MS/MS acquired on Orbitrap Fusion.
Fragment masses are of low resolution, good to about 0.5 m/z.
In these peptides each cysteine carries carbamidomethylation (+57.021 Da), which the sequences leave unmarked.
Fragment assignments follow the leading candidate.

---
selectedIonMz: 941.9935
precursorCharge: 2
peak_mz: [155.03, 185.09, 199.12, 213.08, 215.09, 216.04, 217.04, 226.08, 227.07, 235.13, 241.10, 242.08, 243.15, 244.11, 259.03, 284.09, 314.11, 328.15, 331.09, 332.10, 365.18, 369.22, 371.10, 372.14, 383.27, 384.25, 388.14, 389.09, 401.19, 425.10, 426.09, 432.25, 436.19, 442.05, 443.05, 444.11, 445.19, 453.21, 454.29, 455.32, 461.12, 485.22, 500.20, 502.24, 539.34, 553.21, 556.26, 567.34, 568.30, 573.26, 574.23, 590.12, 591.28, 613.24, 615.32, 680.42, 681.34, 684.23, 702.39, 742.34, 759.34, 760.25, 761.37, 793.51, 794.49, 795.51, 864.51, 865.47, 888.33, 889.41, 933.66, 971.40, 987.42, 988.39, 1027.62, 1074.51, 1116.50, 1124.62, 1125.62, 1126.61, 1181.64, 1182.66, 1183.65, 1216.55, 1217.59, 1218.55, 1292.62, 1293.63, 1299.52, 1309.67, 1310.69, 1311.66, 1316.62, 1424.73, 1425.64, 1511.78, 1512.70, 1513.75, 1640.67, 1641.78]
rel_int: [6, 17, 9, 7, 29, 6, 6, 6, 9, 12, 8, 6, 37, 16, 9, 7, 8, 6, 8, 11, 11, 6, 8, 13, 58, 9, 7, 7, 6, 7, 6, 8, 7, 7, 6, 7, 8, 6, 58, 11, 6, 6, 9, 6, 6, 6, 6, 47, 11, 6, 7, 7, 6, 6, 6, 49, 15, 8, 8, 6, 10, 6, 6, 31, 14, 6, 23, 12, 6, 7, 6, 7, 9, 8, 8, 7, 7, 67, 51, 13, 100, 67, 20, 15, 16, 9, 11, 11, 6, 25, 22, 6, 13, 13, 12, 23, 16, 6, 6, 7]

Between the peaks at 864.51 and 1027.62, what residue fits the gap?
The spacing of 163.11 matches tyrosine (Y), whose residue mass is 163.06.

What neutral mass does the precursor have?
It comes to 1881.972 Da, via (m/z − 1.00728) × 2.

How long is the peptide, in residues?
Number of residues: 17.

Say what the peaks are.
[(185.09, "y1+"), (215.09, "a2+"), (226.08, "b2-NH3+"), (243.15, "b2+"), (365.18, "y3-H2O+"), (372.14, "b3+"), (383.27, "y3+"), (384.25, "y3+ M+1"), (436.19, "y4-H2O+"), (454.29, "y4+"), (455.32, "y4+ M+1"), (556.26, "b5-H2O+"), (567.34, "y5+"), (568.30, "y5+ M+1"), (574.23, "b5+"), (680.42, "y6+"), (681.34, "y6+ M+1"), (684.23, "b6-H2O+"), (702.39, "b6+"), (742.34, "b7-NH3+"), (759.34, "b7+"), (760.25, "b7+ M+1"), (793.51, "y7+"), (794.49, "y7+ M+1"), (864.51, "y8+"), (865.47, "y8+ M+1"), (1027.62, "y9+"), (1124.62, "y10+"), (1125.62, "y10+ M+1"), (1181.64, "y11+"), (1182.66, "y11+ M+1"), (1292.62, "y12-NH3+"), (1293.63, "y12-NH3+ M+1"), (1299.52, "b12-NH3+"), (1309.67, "y12+"), (1310.69, "y12+ M+1"), (1316.62, "b12+"), (1424.73, "y13+"), (1425.64, "y13+ M+1"), (1511.78, "y14+"), (1512.70, "y14+ M+1")]

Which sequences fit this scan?
IEESDQGPYAIILAPTR(+10.01)
How sure: confident, 99%

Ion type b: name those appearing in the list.
b2, b3, b5, b6, b7 and b12.